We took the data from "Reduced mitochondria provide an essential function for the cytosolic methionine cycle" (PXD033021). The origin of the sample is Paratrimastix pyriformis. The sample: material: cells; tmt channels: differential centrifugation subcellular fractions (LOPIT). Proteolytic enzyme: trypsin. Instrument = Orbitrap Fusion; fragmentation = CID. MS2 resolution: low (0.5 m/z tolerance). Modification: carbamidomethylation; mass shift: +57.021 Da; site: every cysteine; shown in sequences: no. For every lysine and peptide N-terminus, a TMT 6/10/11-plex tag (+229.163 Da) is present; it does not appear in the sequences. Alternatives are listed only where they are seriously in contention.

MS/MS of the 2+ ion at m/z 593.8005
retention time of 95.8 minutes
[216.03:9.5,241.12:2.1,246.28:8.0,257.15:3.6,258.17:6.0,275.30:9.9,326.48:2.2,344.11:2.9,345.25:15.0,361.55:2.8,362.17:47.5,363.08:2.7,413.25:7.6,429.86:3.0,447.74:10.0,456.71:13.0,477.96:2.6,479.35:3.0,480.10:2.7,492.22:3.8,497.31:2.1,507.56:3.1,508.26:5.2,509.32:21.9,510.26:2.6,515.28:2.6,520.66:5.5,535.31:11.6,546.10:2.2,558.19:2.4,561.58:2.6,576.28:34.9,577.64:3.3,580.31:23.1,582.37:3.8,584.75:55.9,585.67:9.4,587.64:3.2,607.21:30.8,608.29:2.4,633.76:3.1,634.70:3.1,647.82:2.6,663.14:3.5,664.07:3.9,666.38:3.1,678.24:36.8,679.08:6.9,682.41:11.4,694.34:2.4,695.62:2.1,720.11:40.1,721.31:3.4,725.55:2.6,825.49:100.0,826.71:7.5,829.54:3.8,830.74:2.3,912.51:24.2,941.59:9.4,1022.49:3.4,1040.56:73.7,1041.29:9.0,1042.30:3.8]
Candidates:
1. DYVAFSQQ (0.99)
Molecular formula: C51[13C]4H80N11[15N]O17
Precursor mass error: -0.4 ppm
Matched intensity: 58%
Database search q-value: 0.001
Precursor neutral mass: 1185.586 Da
Residues the ladder does not order: none
Marked peaks: 257.15 = y2-H2O | 258.17 = y2-NH3 | 275.30 = y2 | 344.11 = y3-H2O | 345.25 = b1 | 362.17 = y3 | 363.08 = y3 iso1 | 492.22 = y4-NH3 | 508.26 = b2 | 509.32 = y4 | 510.26 = y4 iso1 | 580.31 = y5 | 584.75 = parent-H2O++ | 607.21 = b3 | 608.29 = b3 iso1 | 825.49 = b5 | 912.51 = b6 | 1022.49 = b7-H2O | 1040.56 = b7